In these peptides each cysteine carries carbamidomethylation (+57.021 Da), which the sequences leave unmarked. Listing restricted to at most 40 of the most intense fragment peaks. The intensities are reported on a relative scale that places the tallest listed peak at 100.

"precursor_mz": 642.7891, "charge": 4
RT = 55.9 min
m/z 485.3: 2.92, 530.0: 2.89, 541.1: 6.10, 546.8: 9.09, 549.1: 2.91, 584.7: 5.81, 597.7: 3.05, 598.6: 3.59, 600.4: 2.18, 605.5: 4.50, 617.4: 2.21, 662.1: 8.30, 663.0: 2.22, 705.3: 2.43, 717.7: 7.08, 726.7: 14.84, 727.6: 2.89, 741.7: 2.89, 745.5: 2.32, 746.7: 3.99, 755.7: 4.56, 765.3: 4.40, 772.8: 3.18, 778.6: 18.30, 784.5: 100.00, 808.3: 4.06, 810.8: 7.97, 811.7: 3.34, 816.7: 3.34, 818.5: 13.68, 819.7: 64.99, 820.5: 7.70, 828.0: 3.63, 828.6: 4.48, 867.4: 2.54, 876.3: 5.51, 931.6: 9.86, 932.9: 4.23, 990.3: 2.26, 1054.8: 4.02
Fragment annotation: no ion series assigned
Suggested sequence: not identified
Neutral mass: 2567.127 Da

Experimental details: The sample is from Homo sapiens. Recorded for this sample: material: cerebrospinal fluid; clinical group: pneumococcal meningitis; time: hospital admission, before antibiotics. Digestion: trypsin. The fragmentation method was CID, and the measurements were made on LTQ Orbitrap. Fragment m/z values are accurate only to about 0.5.